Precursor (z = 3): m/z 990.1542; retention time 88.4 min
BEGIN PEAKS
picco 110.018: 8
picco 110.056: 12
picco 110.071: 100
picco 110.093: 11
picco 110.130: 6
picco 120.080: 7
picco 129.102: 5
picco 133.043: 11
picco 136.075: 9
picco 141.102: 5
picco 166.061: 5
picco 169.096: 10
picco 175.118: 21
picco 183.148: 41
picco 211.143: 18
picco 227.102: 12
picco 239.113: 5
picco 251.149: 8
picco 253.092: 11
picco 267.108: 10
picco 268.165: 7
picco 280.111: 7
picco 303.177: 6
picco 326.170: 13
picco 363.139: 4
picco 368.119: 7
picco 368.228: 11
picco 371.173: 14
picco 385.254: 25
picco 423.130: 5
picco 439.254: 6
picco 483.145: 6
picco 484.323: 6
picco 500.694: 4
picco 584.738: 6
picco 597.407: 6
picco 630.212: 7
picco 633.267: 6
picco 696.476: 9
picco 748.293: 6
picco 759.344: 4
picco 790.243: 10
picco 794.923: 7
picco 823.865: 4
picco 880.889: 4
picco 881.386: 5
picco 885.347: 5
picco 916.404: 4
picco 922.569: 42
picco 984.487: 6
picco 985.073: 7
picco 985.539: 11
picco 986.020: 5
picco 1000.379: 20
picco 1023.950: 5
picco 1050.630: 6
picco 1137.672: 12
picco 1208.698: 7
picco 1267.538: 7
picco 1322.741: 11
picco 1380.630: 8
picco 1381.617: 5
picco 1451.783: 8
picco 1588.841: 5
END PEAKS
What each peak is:
ion	m/z
Imm-H	110.07
Imm-F	120.08
Imm-C(cam)	133.04
internal PA-CO	141.10
internal PA	169.10
y1	175.12
a2	183.15
b2	211.14
internal PE	227.10
internal HE-CO	239.11
internal IH	251.15
internal DH	253.09
internal HE	267.11
internal PAV	268.17
internal PEV	326.17
internal DDH	368.12
y3-NH3	368.23
b3	371.17
y3	385.25
internal C[+57.0215]FD	423.13
internal PEVL	439.25
internal DDHD	483.15
y4	484.32
b8++	500.69
b10++	584.74
y5	597.41
b5	633.27
y6	696.48
b6	748.29
b13++	759.34
y14++	794.92
b14++	823.87
b15++	880.89
b15++ isotope	881.39
b7	885.35
b16++	916.40
y8	922.57
prec-NH3+++	984.49
b8	1000.38
b18++	1023.95
y9	1050.63
y11	1208.70
b11	1267.54
y12	1322.74
b12	1380.63
y13	1451.78
y14	1588.84
Sequences that fit:
* PLC[+57.0215]FDDHDPAVIHENASQPEVLVPIR (0.99)
PTMs: carbamidomethylation on C3; Formula: C131H202N36O41S; Theoretical neutral mass: 2967.4549 Da; Precursor mass error: -4.8 ppm; Observed mass: 2967.441 Da

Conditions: The material is from Homo sapiens. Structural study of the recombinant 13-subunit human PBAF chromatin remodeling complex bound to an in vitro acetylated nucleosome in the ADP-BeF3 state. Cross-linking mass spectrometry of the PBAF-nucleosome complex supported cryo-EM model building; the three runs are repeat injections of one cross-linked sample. Conditions of this sample: strain: Expi293F; material: purified recombinant PBAF complex bound to acetylated nucleosome; treatment: DSS cross-linking with ADP-BeF3. The digest was prepared with trypsin. Data were collected with HCD fragmentation on Q Exactive.